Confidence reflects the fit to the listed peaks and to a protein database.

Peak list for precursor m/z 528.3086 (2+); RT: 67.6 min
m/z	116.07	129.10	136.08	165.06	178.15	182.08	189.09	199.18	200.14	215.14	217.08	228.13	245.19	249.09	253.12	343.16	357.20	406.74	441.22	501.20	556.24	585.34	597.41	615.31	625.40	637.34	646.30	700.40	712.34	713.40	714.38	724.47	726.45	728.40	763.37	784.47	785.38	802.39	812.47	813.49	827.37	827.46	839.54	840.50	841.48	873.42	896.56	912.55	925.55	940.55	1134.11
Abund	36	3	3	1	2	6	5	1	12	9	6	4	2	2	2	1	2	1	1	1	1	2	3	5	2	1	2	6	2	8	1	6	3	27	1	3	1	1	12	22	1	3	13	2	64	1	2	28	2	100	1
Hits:
* SELERLIVP, 0.99
Modifications: none; Calculated mass: 1054.6023 Da; Cleavages seen: 7 of 8; Source protein: Transcription factor JunB (JUNB, P17275); Protein positions: 85-93; Taxon: Homo sapiens; Observed mass: 1054.603 Da; Order taken from the database: S1-E2
What each peak is:
m/z 116.07: y1
m/z 189.09: a2
m/z 215.14: y2
m/z 217.08: b2
m/z 597.41: y5
m/z 615.31: b5
m/z 700.40: a6
m/z 726.45: y6
m/z 728.40: b6
m/z 813.49: a7
m/z 839.54: y7
m/z 841.48: b7
m/z 912.55: a8
m/z 940.55: b8

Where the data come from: The specimen is from Homo sapiens. HLA class I complexes immunoprecipitated with W6/32 antibody, eluted with acetic acid, peptides separated on ProSwift RP-1S into two pooled fractions (even/odd), label-free, Orbitrap Fusion Lumos. Conditions of this sample: strain: HCT116; material: colon cancer cells. Keep in mind that nobody digested this sample with a protease before measuring it. Measurements were performed with Orbitrap Fusion Lumos as the instrument.